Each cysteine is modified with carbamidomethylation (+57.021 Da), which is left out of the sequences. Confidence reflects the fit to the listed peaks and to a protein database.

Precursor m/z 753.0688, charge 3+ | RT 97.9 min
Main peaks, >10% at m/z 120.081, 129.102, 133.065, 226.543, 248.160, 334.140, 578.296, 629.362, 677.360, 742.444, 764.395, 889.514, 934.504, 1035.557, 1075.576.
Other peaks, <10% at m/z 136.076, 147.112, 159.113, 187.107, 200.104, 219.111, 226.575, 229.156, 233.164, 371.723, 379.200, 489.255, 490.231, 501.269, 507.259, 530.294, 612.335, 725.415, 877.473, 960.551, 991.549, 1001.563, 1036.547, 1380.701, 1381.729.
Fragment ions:
147.112: y1 +K
248.160: y2 +T
379.200: y3 +M
507.259: y4 +Q
578.296: y5 +A
677.360: y6 +V
764.395: y7 +S
877.473: y8 +L
934.504: y9 +G
1035.557: y10 +T
530.294: b5
629.362: b6 +V
742.444: b7 +L
371.723: b7^2+
889.514: b8 +F
960.551: b9 +A
1075.576: b10 +D
1380.701: b13 +FTG
129.102: y1-H2O
489.255: y4-H2O
490.231: y4-NH3
200.104: b4-H2O^2+
612.335: b6-NH3
725.415: b7-NH3
159.113: int. SV-CO
187.107: int. SV
219.111: int. FA
334.140: int. FAD
120.081: imm. F
Proposed peptides:
* KNSSLVLFADFTGLSVAQMTK | firm, 99%
Molecular formula: C101H165N25O31S; Calculated mass: 2256.1824 Da; Error: +1.0 ppm; From protein: Large ribosomal subunit protein uL10 (rplJ, A0ABX5QU46); Position in protein: 19-39; Species: Fervidobacterium changbaicum; Measured neutral mass: 2256.185 Da; Cleavage: one end was not made by the enzyme; Order not fixed by the main ion series: K1-L5

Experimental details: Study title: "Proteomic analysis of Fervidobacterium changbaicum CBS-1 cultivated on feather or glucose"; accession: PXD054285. The material is from Fervidobacterium changbaicum. Experimental condition: strain: CBS-1; genome: CP026721. Proteins were digested with trypsin. These spectra were measured on Orbitrap Exploris 480.